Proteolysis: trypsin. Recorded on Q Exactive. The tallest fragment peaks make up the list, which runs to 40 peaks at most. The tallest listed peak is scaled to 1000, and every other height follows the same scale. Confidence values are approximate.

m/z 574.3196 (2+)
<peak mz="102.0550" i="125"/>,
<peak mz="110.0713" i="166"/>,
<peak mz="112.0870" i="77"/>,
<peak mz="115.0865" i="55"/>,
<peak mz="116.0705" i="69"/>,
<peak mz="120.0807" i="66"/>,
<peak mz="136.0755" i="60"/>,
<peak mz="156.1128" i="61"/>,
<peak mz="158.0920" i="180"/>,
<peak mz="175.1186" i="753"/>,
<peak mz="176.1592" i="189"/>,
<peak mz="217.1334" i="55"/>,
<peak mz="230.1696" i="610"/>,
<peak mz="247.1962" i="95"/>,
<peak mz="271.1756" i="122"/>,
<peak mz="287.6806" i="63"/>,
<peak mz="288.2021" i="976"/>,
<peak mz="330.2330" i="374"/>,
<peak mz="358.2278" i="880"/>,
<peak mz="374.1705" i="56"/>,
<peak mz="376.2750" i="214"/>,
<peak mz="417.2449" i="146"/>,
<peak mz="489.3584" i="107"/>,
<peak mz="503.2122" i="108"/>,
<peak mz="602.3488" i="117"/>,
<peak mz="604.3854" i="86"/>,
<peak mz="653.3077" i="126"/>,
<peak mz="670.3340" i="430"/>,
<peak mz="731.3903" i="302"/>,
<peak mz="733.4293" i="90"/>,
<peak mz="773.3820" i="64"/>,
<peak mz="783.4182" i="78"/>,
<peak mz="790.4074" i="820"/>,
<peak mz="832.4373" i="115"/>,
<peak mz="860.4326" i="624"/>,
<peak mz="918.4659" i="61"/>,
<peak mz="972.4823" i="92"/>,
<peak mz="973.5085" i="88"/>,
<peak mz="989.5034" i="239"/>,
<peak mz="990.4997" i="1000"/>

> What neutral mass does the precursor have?
Using (m/z − 1.00728) × 2, the mass is 1146.625 Da.

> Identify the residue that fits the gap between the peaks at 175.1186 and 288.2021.
It works out to 113.0835, which fits leucine or isoleucine (L/I) (residue mass 113.0841).

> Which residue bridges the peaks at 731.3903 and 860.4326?
The distance between the peaks is 129.0423, which fits the residue mass of glutamate (E), 129.0426.

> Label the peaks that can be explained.
immonium E 102.0550; immonium R-17 112.0870; immonium F 120.0807; y1-17 158.0920; y1 175.1186; tag ion 230.1696; y2-17 271.1756; y2 288.2021; a1 330.2330; b1 358.2278; int(PFE) 374.1705; y3 417.2449; int(PFEE) 503.2122; b3 602.3488; b4 731.3903; y6-17 773.3820; y6 790.4074; a5 832.4373; b5 860.4326; b6 973.5085

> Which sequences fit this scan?
(+229.16)-QPFEELR (confidence 98%)

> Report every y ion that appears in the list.
y1, y2, y3 and y6.